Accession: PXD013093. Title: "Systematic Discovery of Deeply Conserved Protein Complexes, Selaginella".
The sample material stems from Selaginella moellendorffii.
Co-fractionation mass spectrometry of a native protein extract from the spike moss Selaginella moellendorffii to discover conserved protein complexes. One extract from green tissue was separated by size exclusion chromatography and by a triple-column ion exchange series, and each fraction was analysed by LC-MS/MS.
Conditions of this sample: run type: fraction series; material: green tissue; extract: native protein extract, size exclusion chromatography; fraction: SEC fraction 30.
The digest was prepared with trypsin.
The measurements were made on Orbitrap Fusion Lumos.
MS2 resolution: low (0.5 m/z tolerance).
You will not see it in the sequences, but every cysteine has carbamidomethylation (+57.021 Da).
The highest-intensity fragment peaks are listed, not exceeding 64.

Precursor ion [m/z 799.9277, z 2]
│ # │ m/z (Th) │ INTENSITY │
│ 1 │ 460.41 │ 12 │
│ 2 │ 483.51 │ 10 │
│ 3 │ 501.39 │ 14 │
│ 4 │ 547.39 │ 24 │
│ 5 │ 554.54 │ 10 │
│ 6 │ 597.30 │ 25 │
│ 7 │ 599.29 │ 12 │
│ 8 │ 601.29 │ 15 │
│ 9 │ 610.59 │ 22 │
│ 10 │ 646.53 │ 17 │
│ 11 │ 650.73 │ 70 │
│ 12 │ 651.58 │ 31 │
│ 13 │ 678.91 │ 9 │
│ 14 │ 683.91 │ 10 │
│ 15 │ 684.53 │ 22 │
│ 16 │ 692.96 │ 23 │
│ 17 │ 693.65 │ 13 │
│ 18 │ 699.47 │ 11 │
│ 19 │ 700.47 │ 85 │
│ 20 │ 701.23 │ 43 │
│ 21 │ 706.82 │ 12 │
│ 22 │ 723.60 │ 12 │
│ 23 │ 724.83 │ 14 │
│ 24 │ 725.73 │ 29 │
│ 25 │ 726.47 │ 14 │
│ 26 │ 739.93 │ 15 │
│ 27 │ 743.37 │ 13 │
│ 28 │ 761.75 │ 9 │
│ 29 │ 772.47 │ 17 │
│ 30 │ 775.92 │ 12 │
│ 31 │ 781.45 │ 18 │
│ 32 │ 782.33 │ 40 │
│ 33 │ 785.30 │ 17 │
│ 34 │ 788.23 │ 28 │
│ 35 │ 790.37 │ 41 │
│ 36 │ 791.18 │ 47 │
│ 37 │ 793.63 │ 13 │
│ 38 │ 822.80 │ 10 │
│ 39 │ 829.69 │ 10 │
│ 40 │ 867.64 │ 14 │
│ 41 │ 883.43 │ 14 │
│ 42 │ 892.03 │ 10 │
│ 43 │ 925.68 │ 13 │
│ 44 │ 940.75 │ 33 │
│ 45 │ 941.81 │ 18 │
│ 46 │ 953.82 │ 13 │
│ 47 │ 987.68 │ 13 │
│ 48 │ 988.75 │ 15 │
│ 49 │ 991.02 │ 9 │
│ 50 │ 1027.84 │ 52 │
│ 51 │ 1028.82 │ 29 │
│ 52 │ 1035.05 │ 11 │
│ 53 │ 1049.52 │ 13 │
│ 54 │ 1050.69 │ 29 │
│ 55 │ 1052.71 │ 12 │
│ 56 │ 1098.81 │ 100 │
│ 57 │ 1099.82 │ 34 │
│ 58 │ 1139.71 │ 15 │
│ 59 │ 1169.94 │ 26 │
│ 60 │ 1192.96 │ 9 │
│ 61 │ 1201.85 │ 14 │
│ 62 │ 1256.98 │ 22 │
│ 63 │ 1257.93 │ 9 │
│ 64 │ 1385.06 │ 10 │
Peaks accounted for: 460.41 y4, 547.39 y5 +S, 646.53 y6 +V, 793.63 y7 +F, 940.75 y8 +F, 1027.84 y9 +S, 1098.81 y10 +A, 1169.94 y11 +A, 1256.98 y12 +S, 1385.06 y13 +Q, 501.39 b5, 953.82 b9, 1052.71 b10 +V, 1139.71 b11 +S, 483.51 b5-H2O, 554.54 b6-H2O, 791.18 parent-H2O²⁺, 941.81 y8 isotope, 1028.82 y9 isotope, 1099.82 y10 isotope, 1257.93 y12 isotope
Rank 1: ITQSAASFFVSEALK - 99%
Mods: none
Chemical formula: C73H115N17O23
Calculated mass: 1597.8352 Da
Explained intensity: 37%
Cleavages seen: 10 of 14
Precursor neutral mass: 1597.841 Da
Residues whose order the peaks leave open: I1-T2, E12-K15